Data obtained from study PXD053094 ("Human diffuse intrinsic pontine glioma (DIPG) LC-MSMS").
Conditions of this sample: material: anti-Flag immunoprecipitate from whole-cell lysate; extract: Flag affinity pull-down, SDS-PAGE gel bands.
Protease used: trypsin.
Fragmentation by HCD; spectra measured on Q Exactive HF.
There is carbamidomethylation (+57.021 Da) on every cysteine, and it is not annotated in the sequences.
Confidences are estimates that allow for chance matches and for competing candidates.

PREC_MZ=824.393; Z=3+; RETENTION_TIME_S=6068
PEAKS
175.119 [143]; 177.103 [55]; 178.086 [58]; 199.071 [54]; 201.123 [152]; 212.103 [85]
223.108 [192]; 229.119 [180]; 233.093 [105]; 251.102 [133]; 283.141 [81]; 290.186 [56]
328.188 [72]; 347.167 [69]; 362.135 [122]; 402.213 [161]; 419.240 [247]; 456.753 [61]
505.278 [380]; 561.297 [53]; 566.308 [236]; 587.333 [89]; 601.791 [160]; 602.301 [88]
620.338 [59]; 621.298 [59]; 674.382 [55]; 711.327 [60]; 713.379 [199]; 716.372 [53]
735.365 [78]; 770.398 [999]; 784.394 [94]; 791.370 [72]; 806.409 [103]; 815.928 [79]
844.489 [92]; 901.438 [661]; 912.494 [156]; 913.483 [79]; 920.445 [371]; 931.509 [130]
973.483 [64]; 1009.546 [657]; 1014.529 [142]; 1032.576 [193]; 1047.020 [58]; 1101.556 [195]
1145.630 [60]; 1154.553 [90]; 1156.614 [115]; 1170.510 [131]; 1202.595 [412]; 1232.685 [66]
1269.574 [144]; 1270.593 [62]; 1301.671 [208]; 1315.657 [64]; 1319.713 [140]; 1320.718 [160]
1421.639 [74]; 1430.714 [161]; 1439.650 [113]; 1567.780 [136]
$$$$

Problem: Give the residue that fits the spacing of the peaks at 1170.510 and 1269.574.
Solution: Spacing 99.064 -> valine (V), residue mass 99.068.

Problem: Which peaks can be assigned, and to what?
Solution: 175.119 -> y1 +R, 419.240 -> y3 +PF, 566.308 -> y4 +F, 713.379 -> y5 +F, 770.398 -> y6 +G, 901.438 -> y7 +M, 1014.529 -> y8 +L, 1101.556 -> y9 +S, 1202.595 -> y10 +T, 1301.671 -> y11 +V, 1430.714 -> y12 +E, 1567.780 -> y13 +H, 784.394 -> y13(2+), 1154.553 -> y19(2+), 251.102 -> b2 +YS, 1170.510 -> b9, 1269.574 -> b10 +V, 402.213 -> y3-NH3, 233.093 -> b2-H2O, 362.135 -> b3-H2O, 1439.650 -> b12-H2O, 223.108 -> a2, 201.123 -> int(VT), 229.119 -> int(EV)

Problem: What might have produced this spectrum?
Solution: YSEFYTLHEVTSLMGFFPFR
Posterior probability: 99%

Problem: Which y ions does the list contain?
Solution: y1, y3, y4, y5, y6, y7, y8, y9, y10, y11, y12, y13 and y19.

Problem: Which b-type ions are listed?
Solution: b2, b9 and b10.

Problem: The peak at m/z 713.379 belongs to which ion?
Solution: The peak at m/z 713.379 is assigned to y5, which represents the last 5 residues (FFPFR), charge 1+.

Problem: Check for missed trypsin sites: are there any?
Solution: Missed sites: 0.